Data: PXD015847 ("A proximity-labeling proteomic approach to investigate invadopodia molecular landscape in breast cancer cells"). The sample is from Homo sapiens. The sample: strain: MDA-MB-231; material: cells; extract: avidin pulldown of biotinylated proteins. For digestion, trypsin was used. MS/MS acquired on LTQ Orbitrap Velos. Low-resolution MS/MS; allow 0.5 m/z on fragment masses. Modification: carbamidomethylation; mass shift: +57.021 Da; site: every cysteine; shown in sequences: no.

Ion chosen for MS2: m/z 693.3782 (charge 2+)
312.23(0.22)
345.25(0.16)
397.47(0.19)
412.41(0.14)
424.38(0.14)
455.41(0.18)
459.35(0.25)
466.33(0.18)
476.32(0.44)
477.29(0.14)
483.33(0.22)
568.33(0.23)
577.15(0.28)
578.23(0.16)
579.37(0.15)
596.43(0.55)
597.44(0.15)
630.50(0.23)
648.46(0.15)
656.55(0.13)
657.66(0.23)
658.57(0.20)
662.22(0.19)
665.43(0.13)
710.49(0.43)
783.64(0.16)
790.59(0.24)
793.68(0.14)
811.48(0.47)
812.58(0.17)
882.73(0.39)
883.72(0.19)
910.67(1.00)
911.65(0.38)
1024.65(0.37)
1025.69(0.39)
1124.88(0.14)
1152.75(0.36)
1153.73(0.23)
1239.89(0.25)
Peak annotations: y4 (476.32); y7 (790.59); b3 (412.41); b4 (483.33); b5 (596.43); b6 (710.49); b7 (811.48); b8 (910.67); b9 (1024.65); b10 (1152.75); b10++ (577.15); y3-NH3 (345.25); y4-NH3 (459.35); b4-NH3 (466.33); a4 (455.41); y4 iso1 (477.29); b5 iso1 (597.44); b7 iso1 (812.58); b8 iso1 (911.65); b10 iso1 (1153.73)
Candidate: (+27.99)-RVQALNTVNQSK - 0.75